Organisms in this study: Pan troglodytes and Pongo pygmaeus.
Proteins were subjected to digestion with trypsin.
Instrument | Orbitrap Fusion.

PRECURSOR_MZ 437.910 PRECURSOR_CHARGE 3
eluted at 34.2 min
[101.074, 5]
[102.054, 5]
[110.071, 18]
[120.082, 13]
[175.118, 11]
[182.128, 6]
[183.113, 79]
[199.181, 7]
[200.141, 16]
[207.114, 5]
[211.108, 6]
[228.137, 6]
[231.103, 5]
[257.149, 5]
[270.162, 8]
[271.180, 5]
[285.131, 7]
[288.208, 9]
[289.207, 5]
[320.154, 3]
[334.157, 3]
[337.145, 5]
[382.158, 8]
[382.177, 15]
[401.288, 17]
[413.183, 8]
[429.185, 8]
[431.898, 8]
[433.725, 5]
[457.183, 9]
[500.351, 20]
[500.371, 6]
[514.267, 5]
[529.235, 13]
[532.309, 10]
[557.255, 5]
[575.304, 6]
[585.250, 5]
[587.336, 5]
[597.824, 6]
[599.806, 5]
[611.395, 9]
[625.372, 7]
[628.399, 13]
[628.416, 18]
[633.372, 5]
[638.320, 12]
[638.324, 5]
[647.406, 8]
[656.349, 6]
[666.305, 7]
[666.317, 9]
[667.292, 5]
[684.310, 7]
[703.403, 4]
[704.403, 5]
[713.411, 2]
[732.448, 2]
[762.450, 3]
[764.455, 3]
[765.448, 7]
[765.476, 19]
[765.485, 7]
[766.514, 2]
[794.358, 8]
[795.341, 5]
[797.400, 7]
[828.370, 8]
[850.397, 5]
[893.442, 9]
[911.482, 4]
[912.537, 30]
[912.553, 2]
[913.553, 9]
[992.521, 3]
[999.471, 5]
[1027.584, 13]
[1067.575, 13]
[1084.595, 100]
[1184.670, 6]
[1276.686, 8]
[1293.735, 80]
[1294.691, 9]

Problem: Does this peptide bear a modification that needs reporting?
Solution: No, there is none to report.

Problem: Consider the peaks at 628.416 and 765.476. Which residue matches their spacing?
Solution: The step is 137.060; histidine (H) has residue mass 137.059 and matches it.

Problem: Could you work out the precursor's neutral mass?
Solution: 1310.708 Da. Working: subtract the proton mass 1.00728 from the m/z, then multiply by 3.

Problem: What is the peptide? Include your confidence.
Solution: QVGDFHQVIIR [confident, 99%]

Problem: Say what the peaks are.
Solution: 1084.595 (y9) | 912.537 (y7) | 500.351 (y4) | 765.476 (y6) | 110.071 (Imm-H) | 628.416 (y5) | 401.288 (y3) | 200.141 (a2) | 382.177 (b4-18) | 1027.584 (y8) | 1067.575 (y9-17) | 529.235 (b5-18) | 120.082 (Imm-F) | 175.118 (y1) | 611.395 (y5-17) | 893.442 (b8-18) | 457.183 (int. GDFH) | 288.208 (y2) | 794.358 (b7-18) | 431.898 (precursor-18^3) | 684.310 (b6) | 666.305 (b6-18) | 211.108 (b2-17) | 228.137 (b2) | 271.180 (y2-17) | 667.292 (b6-17) | 795.341 (b7-17)

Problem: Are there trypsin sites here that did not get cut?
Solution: No missed cleavages.

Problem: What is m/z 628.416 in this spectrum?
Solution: Assignment for m/z 628.416: y5, i.e. the last 5 residues (QVIIR), charge 1+.